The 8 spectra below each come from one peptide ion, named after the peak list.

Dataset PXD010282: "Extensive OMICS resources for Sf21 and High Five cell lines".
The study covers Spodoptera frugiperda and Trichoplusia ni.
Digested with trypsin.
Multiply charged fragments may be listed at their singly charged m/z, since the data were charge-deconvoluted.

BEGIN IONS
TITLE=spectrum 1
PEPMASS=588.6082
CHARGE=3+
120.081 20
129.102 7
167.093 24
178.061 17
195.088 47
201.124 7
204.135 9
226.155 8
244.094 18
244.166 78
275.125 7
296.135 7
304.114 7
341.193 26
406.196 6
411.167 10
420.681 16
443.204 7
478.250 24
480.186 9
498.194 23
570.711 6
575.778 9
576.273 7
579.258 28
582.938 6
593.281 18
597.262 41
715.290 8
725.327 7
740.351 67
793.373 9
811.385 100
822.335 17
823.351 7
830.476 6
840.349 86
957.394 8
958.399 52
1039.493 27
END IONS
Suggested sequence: GHTDSVQDIAFDHHGK (prob. 99%)
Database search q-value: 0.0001; Residues the ladder does not order: G1-H2, G15-K16
Interpreted peaks:
* 204.135 = y2
* 341.193 = y3
* 478.250 = y4
* 593.281 = y5
* 740.351 = y6
* 811.385 = y7
* 406.196 = y7²⁺
* 1039.493 = y9
* 195.088 = b2
* 296.135 = b3
* 411.167 = b4
* 498.194 = b5
* 597.262 = b6
* 725.327 = b7
* 840.349 = b8
* 420.681 = b8²⁺
* 129.102 = y1-H2O
* 793.373 = y7-H2O
* 480.186 = b5-H2O
* 579.258 = b6-H2O
* 822.335 = b8-H2O
* 167.093 = a2
* 582.938 = prec-NH3³⁺
* 244.094 = int. QD
* 275.125 = int. HH
* 304.114 = int. TDS
* 120.081 = imm. F

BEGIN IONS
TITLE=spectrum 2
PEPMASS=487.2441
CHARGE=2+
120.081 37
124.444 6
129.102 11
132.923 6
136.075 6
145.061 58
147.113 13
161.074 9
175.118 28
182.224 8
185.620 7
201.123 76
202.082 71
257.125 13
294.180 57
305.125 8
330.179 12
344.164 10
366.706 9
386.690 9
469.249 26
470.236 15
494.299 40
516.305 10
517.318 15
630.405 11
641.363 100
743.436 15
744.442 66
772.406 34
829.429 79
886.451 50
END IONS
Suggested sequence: SGGMFSIFK (prob. 99%)
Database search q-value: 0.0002; Residues the ladder does not order: S6-I7
Interpreted peaks:
* 147.113 = y1
* 294.180 = y2
* 494.299 = y4
* 641.363 = y5
* 772.406 = y6
* 829.429 = y7
* 886.451 = y8
* 145.061 = b2
* 202.082 = b3
* 129.102 = y1-H2O
* 201.123 = int. SI
* 120.081 = imm. F

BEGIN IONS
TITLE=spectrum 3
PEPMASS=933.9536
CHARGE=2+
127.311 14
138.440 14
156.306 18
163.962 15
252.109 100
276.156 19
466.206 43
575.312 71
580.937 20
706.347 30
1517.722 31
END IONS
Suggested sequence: HNVDVSNGPLQMGLEEK (prob. 90%)
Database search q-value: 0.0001; Protein: Ribosome-binding protein 1-like isoform X1 (LOC113504836, A0A7E5WSG9); Residues the ladder does not order: H1-N2, V3-D4, V5-Q11, G13-E15, E16-K17
Interpreted peaks:
* 276.156 = y2
* 575.312 = y5
* 706.347 = y6
* 252.109 = b2
* 466.206 = b4

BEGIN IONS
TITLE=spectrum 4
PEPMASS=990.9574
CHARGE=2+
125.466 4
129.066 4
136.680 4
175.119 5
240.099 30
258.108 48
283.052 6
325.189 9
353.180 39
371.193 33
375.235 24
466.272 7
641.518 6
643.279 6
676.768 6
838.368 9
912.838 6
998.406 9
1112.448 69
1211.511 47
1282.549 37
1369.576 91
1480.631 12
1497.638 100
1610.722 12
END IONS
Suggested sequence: EQLIQSAVNC(cam)STC(cam)DSLR (prob. 99%)
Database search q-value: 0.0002; Protein: Thyroid receptor-interacting protein 11-like isoform X1 (LOC113505488, A0A7E5WV30); Residues the ladder does not order: E1-Q2, S11-D14, S15-L16
Interpreted peaks:
* 175.119 = y1
* 375.235 = y3
* 838.368 = y7
* 998.406 = y8
* 1112.448 = y9
* 1211.511 = y10
* 1282.549 = y11
* 1369.576 = y12
* 1497.638 = y13
* 1610.722 = y14
* 258.108 = b2
* 371.193 = b3
* 240.099 = b2-H2O
* 353.180 = b3-H2O

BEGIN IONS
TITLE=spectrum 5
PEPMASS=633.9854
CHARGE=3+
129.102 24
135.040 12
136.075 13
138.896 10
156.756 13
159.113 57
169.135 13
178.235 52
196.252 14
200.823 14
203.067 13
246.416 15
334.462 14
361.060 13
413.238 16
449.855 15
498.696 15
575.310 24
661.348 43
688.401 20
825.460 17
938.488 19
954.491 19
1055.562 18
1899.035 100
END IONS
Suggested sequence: DSNTSLINTEHLTPTTR (prob. 90%)
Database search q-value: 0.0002; Protein: protein-tyrosine-phosphatase (LOC113502708, A0A7E5WJ44); Residues the ladder does not order: D1-S2, N3-N8, T13-R17
Interpreted peaks:
* 575.310 = y5
* 688.401 = y6
* 825.460 = y7
* 413.238 = y7²⁺
* 954.491 = y8
* 1055.562 = y9
* 203.067 = b2

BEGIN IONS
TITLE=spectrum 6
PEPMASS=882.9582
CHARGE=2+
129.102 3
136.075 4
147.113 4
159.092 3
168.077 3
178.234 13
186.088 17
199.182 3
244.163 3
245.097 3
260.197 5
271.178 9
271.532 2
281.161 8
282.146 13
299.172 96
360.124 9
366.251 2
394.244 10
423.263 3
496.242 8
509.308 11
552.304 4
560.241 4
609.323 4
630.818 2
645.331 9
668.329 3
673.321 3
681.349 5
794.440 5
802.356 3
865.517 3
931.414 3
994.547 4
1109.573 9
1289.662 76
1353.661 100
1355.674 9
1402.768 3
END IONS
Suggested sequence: QGLLPM(ox)DTVIEEYLK (prob. 99%)
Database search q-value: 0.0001; Protein: tRNA-dihydrouridine(20) synthase [NAD(P)+]-like (LOC113501091, A0A7E5WCL7); Residues the ladder does not order: Q1-G2, T8-I10
Interpreted peaks:
* 147.113 = y1
* 260.197 = y2
* 423.263 = y3
* 552.304 = y4
* 681.349 = y5
* 994.547 = y8
* 1109.573 = y9
* 1353.661 = y11
* 186.088 = b2
* 299.172 = b3
* 509.308 = b5
* 129.102 = y1-H2O
* 1289.662 = y11-CH4SO
* 668.329 = y11-H2O²⁺
* 168.077 = b2-H2O
* 281.161 = b3-H2O
* 282.146 = b3-NH3
* 394.244 = b4-H2O
* 271.178 = a3
* 245.097 = int. PM(ox)
* 360.124 = int. PM(ox)D
* 560.241 = int. PM(ox)DTV
* 673.321 = int. PM(ox)DTVI
* 136.075 = imm. Y

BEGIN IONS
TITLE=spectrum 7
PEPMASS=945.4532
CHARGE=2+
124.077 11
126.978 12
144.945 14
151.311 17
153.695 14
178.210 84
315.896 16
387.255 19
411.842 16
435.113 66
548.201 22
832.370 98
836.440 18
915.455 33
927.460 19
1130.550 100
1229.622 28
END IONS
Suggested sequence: C(cam)C(cam)NLIVPDALSEIEEK (prob. 90%)
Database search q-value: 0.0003; Protein: Protein ELYS isoform X1 (LOC113497343, A0A7E5VWF4); Residues the ladder does not order: C1-N3, P7-K16
Interpreted peaks:
* 1130.550 = y10
* 1229.622 = y11
* 435.113 = b3
* 548.201 = b4

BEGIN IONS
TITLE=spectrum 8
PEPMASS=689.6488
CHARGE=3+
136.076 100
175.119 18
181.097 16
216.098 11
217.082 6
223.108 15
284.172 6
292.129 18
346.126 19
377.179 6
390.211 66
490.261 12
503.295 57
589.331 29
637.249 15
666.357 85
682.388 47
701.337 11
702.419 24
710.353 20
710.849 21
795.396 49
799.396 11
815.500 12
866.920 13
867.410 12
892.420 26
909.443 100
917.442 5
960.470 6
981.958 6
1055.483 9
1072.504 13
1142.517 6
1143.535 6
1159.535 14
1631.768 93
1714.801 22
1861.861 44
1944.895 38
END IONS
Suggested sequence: YQSEEISASYNEYISQR (prob. 99%)
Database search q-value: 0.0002; Protein: Uncharacterized protein CG5902 (LOC113497425, A0A7E5VWW0); Residues the ladder does not order: Y1-Q2, S3-E5, I6-A8, S15-Q16
Interpreted peaks:
* 175.119 = y1
* 390.211 = y3
* 503.295 = y4
* 666.357 = y5
* 795.396 = y6
* 909.443 = y7
* 1072.504 = y8
* 1159.535 = y9
* 292.129 = b2
* 637.249 = b5
* 892.420 = y7-NH3
* 1055.483 = y8-NH3
* 1142.517 = y9-NH3
* 216.098 = int. QS
* 217.082 = int. SE
* 346.126 = int. SEE
* 136.076 = imm. Y